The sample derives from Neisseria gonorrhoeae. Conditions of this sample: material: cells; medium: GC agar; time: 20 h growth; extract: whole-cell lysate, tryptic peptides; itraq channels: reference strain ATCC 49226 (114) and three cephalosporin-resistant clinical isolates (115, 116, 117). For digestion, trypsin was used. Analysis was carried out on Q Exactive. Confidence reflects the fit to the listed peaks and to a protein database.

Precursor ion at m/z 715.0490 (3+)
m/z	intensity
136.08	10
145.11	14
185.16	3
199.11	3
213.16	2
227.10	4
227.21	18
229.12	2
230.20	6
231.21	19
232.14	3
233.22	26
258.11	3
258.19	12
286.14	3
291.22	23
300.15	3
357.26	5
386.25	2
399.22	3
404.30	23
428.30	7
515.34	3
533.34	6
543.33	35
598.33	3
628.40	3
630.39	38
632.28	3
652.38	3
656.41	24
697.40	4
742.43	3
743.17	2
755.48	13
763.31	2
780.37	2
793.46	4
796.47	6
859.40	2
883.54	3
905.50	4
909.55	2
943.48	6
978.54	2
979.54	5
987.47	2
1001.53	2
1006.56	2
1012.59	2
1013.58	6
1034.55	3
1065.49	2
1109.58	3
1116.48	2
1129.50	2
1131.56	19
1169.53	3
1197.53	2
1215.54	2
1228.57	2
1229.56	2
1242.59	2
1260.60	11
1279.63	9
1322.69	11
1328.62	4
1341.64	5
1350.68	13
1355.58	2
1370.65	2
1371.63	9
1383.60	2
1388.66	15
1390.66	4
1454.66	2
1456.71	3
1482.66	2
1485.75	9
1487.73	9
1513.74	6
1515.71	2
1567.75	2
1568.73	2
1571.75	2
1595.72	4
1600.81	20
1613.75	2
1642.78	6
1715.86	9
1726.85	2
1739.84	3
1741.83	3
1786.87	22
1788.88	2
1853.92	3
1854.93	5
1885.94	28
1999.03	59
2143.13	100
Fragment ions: 291.22 [y1 +K(itraq4)], 404.30 [y2 +L], 533.34 [y3 +E], 630.39 [y4 +P], 793.46 [y5 +Y], 978.54 [y8 +GGA], 1109.58 [y9 +M], 1260.60 [y10 +E(na)], 1388.66 [y11 +Q], 1487.73 [y12 +V], 1600.81 [y13 +L], 1786.87 [y15 +AD], 1885.94 [y16 +V], 943.48 [y16++], 258.19 [b1 +(itraq4)-L], 357.26 [b2 +V], 428.30 [b3 +A], 543.33 [b4 +D], 656.41 [b5 +L], 755.48 [b6 +V], 883.54 [b7 +Q], 1034.55 [b8 +E(na)], 1279.63 [b11 +MGG], 1350.68 [b12 +A], 1513.74 [b13 +Y], 1739.84 [b15 +PE], 1242.59 [y10-H2O], 1370.65 [y11-H2O], 1371.63 [y11-NH3], 230.20 [a1], 1322.69 [a12], 1485.75 [a13], 2143.13 [parent], 185.16 [internal LV-CO], 199.11 [internal PE-CO], 213.16 [internal LV], 227.10 [internal PE], 229.12 [internal DL], 286.14 [internal VAD], 300.15 [internal ADL], 399.22 [internal VADL], 136.08 [imm. Y], 145.11 [whole tag]
Putative peptide: (itraq4)-LVADLVQEMGGAYPELK(itraq4) + a sodium ion in place of a proton (+21.982 Da) (site open)
Estimated confidence: highly likely
Source protein: Alanine--tRNA ligase (alaS, Q5F7C4); Residues: 333-349; Protein's organism: Neisseria gonorrhoeae; Observed mass: 2142.125 Da